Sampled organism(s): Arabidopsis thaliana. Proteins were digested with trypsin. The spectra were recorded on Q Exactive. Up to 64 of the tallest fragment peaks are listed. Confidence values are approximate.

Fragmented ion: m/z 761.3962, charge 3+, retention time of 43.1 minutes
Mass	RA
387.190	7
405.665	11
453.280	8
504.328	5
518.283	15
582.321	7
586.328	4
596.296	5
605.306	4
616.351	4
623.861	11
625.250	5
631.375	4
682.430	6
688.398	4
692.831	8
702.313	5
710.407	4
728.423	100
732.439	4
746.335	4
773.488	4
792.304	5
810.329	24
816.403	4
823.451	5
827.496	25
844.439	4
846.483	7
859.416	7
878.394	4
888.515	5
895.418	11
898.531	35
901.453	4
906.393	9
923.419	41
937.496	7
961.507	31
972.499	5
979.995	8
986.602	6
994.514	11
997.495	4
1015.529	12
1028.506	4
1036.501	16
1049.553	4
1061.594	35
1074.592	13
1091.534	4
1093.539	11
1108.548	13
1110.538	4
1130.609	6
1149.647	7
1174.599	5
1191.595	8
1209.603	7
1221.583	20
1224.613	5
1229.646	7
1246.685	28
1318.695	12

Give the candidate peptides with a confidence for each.
1. LC(+57.02)GFM(+15.99)QGLIGQYAVPILEEK, 0.99

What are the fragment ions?
518.283 y(4); 631.375 y(5); 728.423 y(6); 827.496 y(7); 898.531 y(8); 1061.594 y(9); 1246.685 y(11); 625.250 b(5); 810.329 b(7); 923.419 b(8); 1036.501 b(9); 1221.583 b(11); 387.190 y(3)-18; 710.407 y(6)-18; 586.328 y(10)-18(2+); 1229.646 y(11)-17; 746.335 b(7)-64; 859.416 b(8)-64; 906.393 b(8)-17; 972.499 b(9)-64; 895.418 a(8); 582.321 internal-PILEE
Apparently also in the isolation window: IITHPNFNGNTLDNDIMLIK (3+, m/z 761.73): 504.328 y(4); 732.439 y(6); 823.451 b(7); 846.483 y(7); 937.496 b(8); 961.507 y(8); 994.514 b(9); 1074.592 y(9); 1209.603 b(11)